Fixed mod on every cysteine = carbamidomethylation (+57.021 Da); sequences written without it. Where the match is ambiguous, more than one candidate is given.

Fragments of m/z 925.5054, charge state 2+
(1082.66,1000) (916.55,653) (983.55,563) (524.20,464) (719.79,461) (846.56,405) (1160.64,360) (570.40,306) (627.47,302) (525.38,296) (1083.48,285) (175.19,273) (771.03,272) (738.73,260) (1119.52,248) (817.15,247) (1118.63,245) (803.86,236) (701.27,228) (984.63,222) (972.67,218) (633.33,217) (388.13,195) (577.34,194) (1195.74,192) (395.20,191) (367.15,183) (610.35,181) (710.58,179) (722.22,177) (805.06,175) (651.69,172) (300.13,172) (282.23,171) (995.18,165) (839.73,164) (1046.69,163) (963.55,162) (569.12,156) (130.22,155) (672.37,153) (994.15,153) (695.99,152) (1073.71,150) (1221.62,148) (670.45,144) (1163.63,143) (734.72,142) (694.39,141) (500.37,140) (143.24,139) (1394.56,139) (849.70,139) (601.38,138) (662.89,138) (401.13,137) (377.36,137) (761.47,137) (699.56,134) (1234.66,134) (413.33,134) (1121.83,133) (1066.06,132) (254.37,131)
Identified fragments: y8 = 846.56, y9 = 983.55, y10 = 1082.66, y11 = 1195.74, y13++ = 719.79, b3 = 300.13, b4 = 413.33, b15++ = 817.15, y1-NH3 = 130.22, b3-H2O = 282.23, b5-H2O = 524.20, a6 = 627.47, precursor-H2O++ = 916.55, y9 isotope = 984.63, y10 isotope = 1083.48
Assignment: ELGLELIVHTNQDGLAK
Chance of being right: 0.99
Modifications: none | Formula: C81H136N22O27 | Theoretical neutral mass: 1848.9945 Da | Share of listed intensity explained: 38% | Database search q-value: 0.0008 | Protein match: Sulfate adenylyltransferase subunit 2 (cysD, A9W4X2) | Neutral mass: 1848.996 Da

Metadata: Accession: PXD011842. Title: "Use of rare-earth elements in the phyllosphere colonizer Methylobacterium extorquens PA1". Sample organism: Methylorubrum extorquens PA1. Recorded for this sample: strain: PA1; material: bacterial cells. Enzyme used for proteolysis: trypsin. Spectra were recorded on Orbitrap Fusion using HCD fragmentation. Expect fragment mass errors of up to 0.5 m/z.